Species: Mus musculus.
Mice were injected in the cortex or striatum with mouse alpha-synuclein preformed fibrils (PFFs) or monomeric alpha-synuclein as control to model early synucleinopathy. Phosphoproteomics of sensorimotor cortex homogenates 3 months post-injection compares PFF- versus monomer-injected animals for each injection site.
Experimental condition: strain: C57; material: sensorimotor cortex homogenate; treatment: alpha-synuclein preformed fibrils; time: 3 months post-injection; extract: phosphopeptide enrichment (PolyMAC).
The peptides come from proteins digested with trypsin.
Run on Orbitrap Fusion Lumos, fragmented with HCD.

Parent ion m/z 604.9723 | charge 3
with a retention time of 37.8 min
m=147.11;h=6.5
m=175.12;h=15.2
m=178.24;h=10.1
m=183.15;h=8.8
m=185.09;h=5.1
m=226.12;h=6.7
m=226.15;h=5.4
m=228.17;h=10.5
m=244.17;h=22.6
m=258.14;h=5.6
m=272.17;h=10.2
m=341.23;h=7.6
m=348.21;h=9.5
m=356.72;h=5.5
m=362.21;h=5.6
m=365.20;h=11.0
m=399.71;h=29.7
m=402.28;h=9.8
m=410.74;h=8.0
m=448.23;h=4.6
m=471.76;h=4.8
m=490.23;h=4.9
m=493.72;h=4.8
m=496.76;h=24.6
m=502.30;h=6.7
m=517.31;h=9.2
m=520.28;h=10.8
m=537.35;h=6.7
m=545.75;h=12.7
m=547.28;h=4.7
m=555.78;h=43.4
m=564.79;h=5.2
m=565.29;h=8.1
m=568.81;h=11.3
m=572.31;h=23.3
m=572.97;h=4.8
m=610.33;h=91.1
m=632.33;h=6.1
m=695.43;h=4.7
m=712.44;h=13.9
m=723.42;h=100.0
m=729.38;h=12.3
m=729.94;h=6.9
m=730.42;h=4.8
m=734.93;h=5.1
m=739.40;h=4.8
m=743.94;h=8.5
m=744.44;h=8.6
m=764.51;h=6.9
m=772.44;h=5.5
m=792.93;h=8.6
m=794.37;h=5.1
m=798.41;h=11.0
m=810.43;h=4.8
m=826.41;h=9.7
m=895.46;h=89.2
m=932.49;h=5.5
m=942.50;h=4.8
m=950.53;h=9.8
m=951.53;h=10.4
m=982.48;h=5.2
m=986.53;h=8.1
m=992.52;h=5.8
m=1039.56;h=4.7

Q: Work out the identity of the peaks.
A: 175.12 y1 | 402.28 y3 | 517.31 y4 | 632.33 y5 | 729.38 y6 | 365.20 y6++ | 545.75 y9++ | 341.23 b3 | 610.33 b6 | 723.42 b7 | 362.21 b7++ | 410.74 b8++ | 798.41 y7-H3PO4 | 399.71 y7-H3PO4++ | 895.46 y8-H3PO4 | 448.23 y8-H3PO4++ | 992.52 y9-H3PO4 | 496.76 y9-H3PO4++ | 986.53 b10-H3PO4 | 695.43 a7 | 572.31 precursor-H3PO4+++ | 228.17 int(VK)

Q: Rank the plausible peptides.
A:
  ALRPGDLPPS[Phospho]PDDVKR - very high, 99%

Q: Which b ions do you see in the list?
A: b3, b6, b7 and b8.

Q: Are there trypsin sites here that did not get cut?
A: Yes, 1: after K15.

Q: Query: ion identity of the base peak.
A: Peak at m/z 723.42, assigned b7: the first 7 residues (ALRPGDL), charge 1+.

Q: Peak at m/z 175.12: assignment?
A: You are looking at y1 at m/z 175.12, which corresponds to the last residue (R), charge 1+.